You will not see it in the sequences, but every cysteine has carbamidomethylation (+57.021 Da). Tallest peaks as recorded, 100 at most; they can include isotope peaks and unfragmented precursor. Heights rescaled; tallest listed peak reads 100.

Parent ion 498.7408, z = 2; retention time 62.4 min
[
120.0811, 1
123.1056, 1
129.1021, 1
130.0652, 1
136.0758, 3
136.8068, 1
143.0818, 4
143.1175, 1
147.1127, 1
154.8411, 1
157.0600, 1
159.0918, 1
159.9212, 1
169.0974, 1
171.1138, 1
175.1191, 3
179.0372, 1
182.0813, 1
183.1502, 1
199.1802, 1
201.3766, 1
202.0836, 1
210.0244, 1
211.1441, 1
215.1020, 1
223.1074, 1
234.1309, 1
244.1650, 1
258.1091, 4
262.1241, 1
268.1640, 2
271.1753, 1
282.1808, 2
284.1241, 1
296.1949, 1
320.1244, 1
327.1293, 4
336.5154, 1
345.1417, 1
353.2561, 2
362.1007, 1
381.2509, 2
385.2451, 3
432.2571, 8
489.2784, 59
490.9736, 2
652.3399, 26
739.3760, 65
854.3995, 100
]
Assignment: [Carbamyl]-VDSYGGSLR
Estimated confidence: moderate, 80%
Precursor neutral mass: 995.467 Da
Fragment annotation:
854.3995,y(8)
739.3760,y(7)
489.2784,y(5)
652.3399,y(6)
432.2571,y(4)
258.1091,b(2)
143.0818,b(1)
327.1293,b(3)-H2O
175.1191,y(1)
136.0758,immonium Y
271.1753,y(2)-NH3
345.1417,b(3)
202.0836,GGS internal

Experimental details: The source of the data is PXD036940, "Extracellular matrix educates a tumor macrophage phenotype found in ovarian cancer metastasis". Sample from Homo sapiens. Sample conditions: clinical group: ovarian cancer metastasis; extract: ECM enrichment, urea solubilization, trypsin digest. The digest was prepared with trypsin. Instrument = Q Exactive.